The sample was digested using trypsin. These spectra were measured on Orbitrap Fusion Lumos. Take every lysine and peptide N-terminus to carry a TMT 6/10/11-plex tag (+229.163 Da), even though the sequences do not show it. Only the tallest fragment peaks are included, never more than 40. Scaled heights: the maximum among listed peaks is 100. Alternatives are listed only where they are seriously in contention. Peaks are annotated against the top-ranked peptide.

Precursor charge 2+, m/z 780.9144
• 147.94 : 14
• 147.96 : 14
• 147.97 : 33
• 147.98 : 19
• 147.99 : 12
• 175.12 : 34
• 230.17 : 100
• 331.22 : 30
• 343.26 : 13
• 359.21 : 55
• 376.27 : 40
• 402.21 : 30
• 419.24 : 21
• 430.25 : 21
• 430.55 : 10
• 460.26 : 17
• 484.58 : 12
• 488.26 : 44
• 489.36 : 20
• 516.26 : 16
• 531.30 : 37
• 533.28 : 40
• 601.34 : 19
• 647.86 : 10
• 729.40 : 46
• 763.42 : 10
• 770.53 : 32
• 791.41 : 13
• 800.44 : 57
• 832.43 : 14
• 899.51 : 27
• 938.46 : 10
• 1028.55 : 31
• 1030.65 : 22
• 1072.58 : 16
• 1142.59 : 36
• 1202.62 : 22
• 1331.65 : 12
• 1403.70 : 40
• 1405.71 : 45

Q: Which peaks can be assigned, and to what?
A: 175.12 is y1 +R, 419.24 is y3 +PF, 533.28 is y4 +N, 832.43 is y7 +AVE, 1202.62 is y10 +ELQ, 359.21 is b1 +E, 488.26 is b2 +E, 601.34 is b3 +L, 729.40 is b4 +Q, 800.44 is b5 +A, 899.51 is b6 +V, 1028.55 is b7 +E, 1142.59 is b8 +N, 402.21 is y3-NH3, 516.26 is y4-NH3, 331.22 is a1, 460.26 is a2, 230.17 is whole tag

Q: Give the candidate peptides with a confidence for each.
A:
- EELQAVENPFR - 99%

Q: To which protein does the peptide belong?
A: Constitutive coactivator of peroxisome proliferator-activated receptor gamma (A0A8C0RI83), residues 740 to 750 (not unique: other genes encoding it, 8).

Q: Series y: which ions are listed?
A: y1, y3, y4, y7 and y10.

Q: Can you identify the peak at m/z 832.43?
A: mz=832.43; ion=y7; description=the last 7 residues (AVENPFR), charge 1+

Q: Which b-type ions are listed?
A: b1, b2, b3, b4, b5, b6, b7 and b8.